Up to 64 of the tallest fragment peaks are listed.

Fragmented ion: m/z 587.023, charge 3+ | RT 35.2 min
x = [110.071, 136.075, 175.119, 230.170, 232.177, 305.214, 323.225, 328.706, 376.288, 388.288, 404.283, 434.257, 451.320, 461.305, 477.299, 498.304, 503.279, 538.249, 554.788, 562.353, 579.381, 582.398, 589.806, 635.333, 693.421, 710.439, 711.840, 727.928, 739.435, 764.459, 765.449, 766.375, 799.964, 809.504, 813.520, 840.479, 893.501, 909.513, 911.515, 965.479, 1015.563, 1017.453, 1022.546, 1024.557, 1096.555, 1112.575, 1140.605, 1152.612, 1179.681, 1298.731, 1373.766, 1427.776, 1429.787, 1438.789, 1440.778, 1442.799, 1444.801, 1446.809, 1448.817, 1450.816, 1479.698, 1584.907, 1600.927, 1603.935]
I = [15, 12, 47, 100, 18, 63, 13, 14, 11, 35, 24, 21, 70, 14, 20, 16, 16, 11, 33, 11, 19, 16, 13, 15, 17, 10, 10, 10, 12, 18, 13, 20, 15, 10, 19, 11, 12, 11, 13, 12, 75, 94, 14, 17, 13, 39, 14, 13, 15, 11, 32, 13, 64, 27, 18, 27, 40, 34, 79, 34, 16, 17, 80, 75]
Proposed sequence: [TMTpro]-K[TMTpro]EEANQK[TMTpro] 0.90
Mods: a TMTpro tag on the N-terminus, a TMTpro tag on K1 and a TMTpro tag on K7
Chemical formula: C58[13C]21H134N14[15N]6O23
Monoisotopic mass: 1758.0457 Da
Share of listed intensity explained: 14%
Bonds covered: 6 of 6
Source protein: Putative ATP-dependent RNA helicase DHX57 (Dhx57, Q6P5D3)
Position in protein: 1106-1112
Species: Mus musculus
Measured neutral mass: 1758.047 Da
Peak identities: 451.32 is y1+, 579.38 is y2+, 693.42 is y3+, 764.46 is y4+, 893.50 is y5+, 1022.55 is y6+, 498.30 is b3++, 562.35 is y2-NH3+, 305.21 is tag ion

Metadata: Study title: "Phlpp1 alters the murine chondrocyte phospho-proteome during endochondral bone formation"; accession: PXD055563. Sample origin: Mus musculus. Recorded for this sample: material: chondrocytes; extract: total protein (unenriched); fraction: 06. The digest was prepared with trypsin. Which instrument? Orbitrap Fusion Lumos.